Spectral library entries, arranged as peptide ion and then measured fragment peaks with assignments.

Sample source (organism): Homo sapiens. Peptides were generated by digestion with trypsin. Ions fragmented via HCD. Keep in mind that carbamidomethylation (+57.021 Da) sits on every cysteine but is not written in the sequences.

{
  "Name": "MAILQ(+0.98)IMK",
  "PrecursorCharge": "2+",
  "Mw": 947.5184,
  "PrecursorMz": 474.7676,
  "m_z": [104.053, 110.072, 112.112, 120.081, 129.102, 130.069, 130.086, 136.076, 147.113, 156.081, 157.134, 175.090, 185.128, 197.129, 199.181, 201.123, 203.085, 215.139, 225.196, 227.175, 243.134, 253.191, 278.153, 298.212, 316.169, 356.218, 391.237, 427.255, 495.298, 499.286, 520.281, 540.339, 570.336, 633.364, 637.388, 699.378, 746.449, 750.472, 817.486, 821.511],
  "int": [98, 16, 23, 53, 22, 61, 18, 10, 29, 13, 15, 100, 17, 15, 23, 15, 64, 13, 28, 25, 44, 10, 35, 13, 12, 60, 24, 31, 13, 13, 21, 11, 29, 38, 12, 24, 49, 12, 41, 12],
  "annotation": ["imm M", "", "", "", "y1-H2O", "", "y1-NH3", "", "y1", "", "int. AI-CO", "a2", "int. AI", "", "int. IL-CO", "", "b2", "int. LQ(+0.98)-CO", "", "int. IL", "int. LQ(+0.98)", "", "y2", "int. AIL", "b3", "int. ILQ(+0.98)", "y3", "int. AILQ(+0.98)", "", "", "y4", "", "", "y5", "", "", "y6", "", "y7", ""]
}
Confidence: 99%

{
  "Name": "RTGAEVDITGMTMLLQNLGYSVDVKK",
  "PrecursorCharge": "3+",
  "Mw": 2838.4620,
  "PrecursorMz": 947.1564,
  "m_z": [129.102, 147.112, 228.169, 233.094, 272.105, 275.207, 356.192, 373.153, 374.274, 396.186, 489.301, 491.749, 515.255, 598.787, 607.793, 614.324, 616.796, 635.309, 673.313, 675.401, 682.305, 729.349, 838.463, 842.434, 895.484, 943.480, 1000.502, 1008.568, 1105.577, 1122.610, 1131.541, 1214.580, 1232.602, 1233.633, 1250.672, 1363.693, 1364.724, 1365.619, 1476.718, 1589.800],
  "int": [44, 16, 14, 18, 26, 30, 14, 22, 36, 13, 30, 28, 29, 15, 90, 27, 64, 18, 33, 34, 13, 100, 18, 49, 96, 42, 62, 39, 18, 58, 30, 37, 26, 52, 22, 39, 32, 15, 35, 20],
  "annotation": ["y1-H2O", "y1", "int. VK", "int. MT", "", "y2", "int. LQN", "", "y3", "", "y4", "b10-H2O^2", "b5", "", "b12-H2O^2", "b6", "b12^2", "", "b13-H2O^2", "y6", "", "b7", "y7", "b8", "y8", "b9", "b10", "y9", "y10-NH3", "y10", "b11", "b12-H2O", "", "y11-NH3", "y11", "", "", "", "b14", "b15"]
}
Confidence: 99%